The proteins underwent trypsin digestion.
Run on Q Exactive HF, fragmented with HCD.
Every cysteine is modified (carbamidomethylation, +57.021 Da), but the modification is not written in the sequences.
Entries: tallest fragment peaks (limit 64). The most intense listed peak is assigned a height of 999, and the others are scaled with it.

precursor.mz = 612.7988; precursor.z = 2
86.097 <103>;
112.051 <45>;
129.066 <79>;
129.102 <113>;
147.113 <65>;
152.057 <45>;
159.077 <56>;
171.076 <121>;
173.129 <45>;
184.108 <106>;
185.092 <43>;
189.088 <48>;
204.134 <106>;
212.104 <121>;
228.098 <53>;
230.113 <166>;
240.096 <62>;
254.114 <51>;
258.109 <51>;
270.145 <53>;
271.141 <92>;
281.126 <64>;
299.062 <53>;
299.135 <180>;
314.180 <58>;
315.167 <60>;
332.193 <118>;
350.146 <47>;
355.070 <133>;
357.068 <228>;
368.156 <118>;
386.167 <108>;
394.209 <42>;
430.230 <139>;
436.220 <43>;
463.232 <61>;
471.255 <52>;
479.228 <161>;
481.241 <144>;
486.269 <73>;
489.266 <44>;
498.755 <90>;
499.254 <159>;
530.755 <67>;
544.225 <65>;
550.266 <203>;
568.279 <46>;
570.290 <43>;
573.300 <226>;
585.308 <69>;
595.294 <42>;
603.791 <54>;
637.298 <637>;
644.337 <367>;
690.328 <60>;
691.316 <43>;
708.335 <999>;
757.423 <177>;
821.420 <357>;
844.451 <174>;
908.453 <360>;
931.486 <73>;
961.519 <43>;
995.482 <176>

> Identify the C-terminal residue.
Lysine (K).

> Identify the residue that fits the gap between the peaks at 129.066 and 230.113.
The observed gap, 101.047, agrees with the residue mass of threonine (T), 101.048.

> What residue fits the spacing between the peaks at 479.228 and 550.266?
The spacing of 71.038 matches alanine (A), whose residue mass is 71.037.

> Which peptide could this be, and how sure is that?
AGTSSLASAM[Oxidation]QGK (99%)

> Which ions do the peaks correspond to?
86.097 imm(L/I), 129.066 b2, 129.102 y1-H2O, 147.113 y1, 159.077 int GT, 171.076 int TS-H2O, 189.088 int TS, 204.134 y2, 212.104 b3-H2O, 230.113 b3, 299.135 b4-H2O, 314.180 y3-H2O, 315.167 y3-NH3, 332.193 y3, 386.167 b5-H2O, 479.228 y4, 486.269 y5-CH4SO, 499.254 b6-H2O, 550.266 y5, 568.279 y12-H2O²⁺, 570.290 b7-H2O, 573.300 y6-CH4SO, 603.791 precursor-H2O²⁺, 637.298 y6, 644.337 y7-CH4SO, 690.328 y7-H2O, 708.335 y7, 757.423 y8-CH4SO, 821.420 y8, 844.451 y9-CH4SO, 908.453 y9, 931.486 y10-CH4SO, 995.482 y10

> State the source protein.
Putative membrane protein (PBR_2390, D8DUB4), residues 131 to 143.

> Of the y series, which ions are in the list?
y1, y2, y3, y4, y5, y6, y7, y8, y9 and y10.